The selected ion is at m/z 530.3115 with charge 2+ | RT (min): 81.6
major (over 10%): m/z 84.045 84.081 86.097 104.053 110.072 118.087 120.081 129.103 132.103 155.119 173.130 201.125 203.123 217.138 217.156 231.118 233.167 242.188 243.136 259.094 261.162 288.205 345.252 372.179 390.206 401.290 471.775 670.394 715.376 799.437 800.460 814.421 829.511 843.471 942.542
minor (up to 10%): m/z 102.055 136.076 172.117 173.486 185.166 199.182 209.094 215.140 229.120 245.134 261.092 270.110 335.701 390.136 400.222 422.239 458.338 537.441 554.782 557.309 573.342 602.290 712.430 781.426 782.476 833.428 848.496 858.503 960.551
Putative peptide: VMEELLKVV, probability 0.99
Elemental formula: C48H86N10O14S; Calculated monoisotopic mass: 1058.6046 Da; Mass error: +3.7 ppm; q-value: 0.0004; Protein's organism: Homo sapiens; Precursor neutral mass: 1058.608 Da
Fragment matches:
mz,ion
84.045,E-H2O immonium
84.081,K-NH3 immonium
86.097,L/I immonium
102.055,E immonium
104.053,M immonium
118.087,y1
203.123,a2
217.156,y2
231.118,b2
345.252,y3
372.179,int(EEL)
390.136,int(MEE)
422.239,b7++
458.338,y4
471.775,b8++
602.290,b5
715.376,b6
829.511,y7
843.471,b7
942.542,b8
960.551,y8
Another precursor seems to contribute: FLEPGDLRL, 2+, precursor 530.30. Ions: y1 132.103, b2 261.162, y2 288.205, b3 390.206, y3 401.290, y5 573.342, y6 670.394, y7 799.437

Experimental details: Material from Homo sapiens was analysed. Sample conditions: run type: fraction series; strain: SK-N-MC expressing HLA-A*02:01; material: cells; health: Ewing sarcoma; treatment: interferon gamma; dose: 100 IU/mL; time: 24 h; extract: HLA class I peptides (bb7.2 immunoprecipitation); fraction: 8. No protease was added before measurement. Instrument: Orbitrap Fusion, HCD.